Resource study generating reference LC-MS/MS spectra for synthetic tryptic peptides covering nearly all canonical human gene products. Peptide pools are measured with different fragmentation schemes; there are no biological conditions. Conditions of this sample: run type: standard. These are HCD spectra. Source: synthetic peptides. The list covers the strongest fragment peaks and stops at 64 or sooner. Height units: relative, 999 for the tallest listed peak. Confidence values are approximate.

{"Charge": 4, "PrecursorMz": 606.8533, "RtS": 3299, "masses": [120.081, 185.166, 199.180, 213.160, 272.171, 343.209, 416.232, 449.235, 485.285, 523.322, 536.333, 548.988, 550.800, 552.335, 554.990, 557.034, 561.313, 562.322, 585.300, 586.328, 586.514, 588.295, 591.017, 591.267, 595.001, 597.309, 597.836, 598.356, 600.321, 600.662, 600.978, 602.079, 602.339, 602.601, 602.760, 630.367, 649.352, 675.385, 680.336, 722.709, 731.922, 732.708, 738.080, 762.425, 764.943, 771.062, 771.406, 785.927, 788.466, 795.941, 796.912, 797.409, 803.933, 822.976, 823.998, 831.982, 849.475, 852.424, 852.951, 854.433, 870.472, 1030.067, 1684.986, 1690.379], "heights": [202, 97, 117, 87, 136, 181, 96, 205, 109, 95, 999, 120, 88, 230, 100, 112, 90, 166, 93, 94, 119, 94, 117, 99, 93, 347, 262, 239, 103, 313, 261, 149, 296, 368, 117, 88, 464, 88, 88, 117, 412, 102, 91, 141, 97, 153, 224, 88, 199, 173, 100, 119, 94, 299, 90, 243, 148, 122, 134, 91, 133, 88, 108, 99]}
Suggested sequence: LVATAMKLHGVIDILSLSITNSK
Assignment confidence: 90%
PTMs: none; Chemical formula: C108H190N28O32S; Monoisotopic mass: 2423.3822 Da; Observed mass: 2423.384 Da
Peak annotations: 449.235 is y(4) | 562.322 is y(5) | 649.352 is y(6) | 762.425 is y(7) | 849.475 is y(8) | 738.080 is y(21)³⁺ | 213.160 is b(2) | 675.385 is b(13)²⁺ | 731.922 is b(14)²⁺ | 788.466 is b(15)²⁺ | 831.982 is b(16)²⁺ | 554.990 is b(16)³⁺ | 416.232 is y(8)-H2O²⁺ | 822.976 is b(16)-H2O²⁺ | 185.166 is a(2) | 602.339 is p-H2O⁴⁺ | 602.601 is p-NH3⁴⁺